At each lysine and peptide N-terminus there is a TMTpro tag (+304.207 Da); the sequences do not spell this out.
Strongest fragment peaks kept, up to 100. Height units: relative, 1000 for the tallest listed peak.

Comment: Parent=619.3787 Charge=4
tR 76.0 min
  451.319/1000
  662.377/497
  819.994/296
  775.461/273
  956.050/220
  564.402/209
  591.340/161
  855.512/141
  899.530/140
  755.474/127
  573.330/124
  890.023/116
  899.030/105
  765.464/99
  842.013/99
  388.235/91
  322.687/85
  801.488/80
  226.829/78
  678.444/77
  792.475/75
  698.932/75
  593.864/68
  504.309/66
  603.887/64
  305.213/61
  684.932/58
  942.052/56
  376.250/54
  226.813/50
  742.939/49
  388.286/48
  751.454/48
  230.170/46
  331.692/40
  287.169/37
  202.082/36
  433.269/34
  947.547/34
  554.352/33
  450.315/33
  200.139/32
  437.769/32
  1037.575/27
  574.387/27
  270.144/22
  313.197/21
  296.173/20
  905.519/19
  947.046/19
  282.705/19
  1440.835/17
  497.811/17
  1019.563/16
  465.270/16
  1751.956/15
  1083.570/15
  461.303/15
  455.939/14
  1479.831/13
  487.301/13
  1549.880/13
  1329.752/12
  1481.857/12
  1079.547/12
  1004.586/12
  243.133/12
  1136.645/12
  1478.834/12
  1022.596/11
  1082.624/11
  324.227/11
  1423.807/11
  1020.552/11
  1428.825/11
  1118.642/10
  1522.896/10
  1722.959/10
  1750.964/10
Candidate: AGASALVVGRPILEASNIK
P(correct): 0.99
Mods: only the fixed ones; Theoretical neutral mass: 2473.4877 Da; Precursor mass error: -0.8 ppm; Intensity explained: 75%; Cleavages seen: 15 of 18; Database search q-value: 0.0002; Organism: Bdellovibrio bacteriovorus; Observed mass: 2473.486 Da
Explained peaks:
  202.082 int SN
  243.133 int LE
  282.705 y2 2+
  305.213 intact tag
  313.197 int VGR
  324.227 int PIL
  376.250 b1
  433.269 b2
  451.319 y1
  504.309 b3
  564.402 y2
  573.330 b4-H2O
  591.340 b4
  593.864 b10 2+
  662.377 b5
  678.444 y3
  698.932 b12 2+
  742.939 y11-NH3 2+
  751.454 y11 2+
  755.474 b13 2+
  775.461 b6
  792.475 y12-NH3 2+
  819.994 b14 2+
  842.013 y13-NH3 2+
  855.512 b15 2+
  890.023 b16-H2O 2+
  899.030 b16 2+
  899.530 b16 2+ iso1
  947.046 b17-H2O 2+
  947.547 y6-H2O
  956.050 b17 2+

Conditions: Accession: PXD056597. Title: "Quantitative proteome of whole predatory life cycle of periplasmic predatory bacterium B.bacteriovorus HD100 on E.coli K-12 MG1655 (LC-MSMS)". Organism of origin: Bdellovibrio bacteriovorus HD100. Sample conditions: strain: HD100 and K-12 MG1655; material: cell pellet; genotype: wild type; medium: Ca/HEPES buffer. Proteolysis was carried out with trypsin. Data were collected on Orbitrap Fusion Lumos.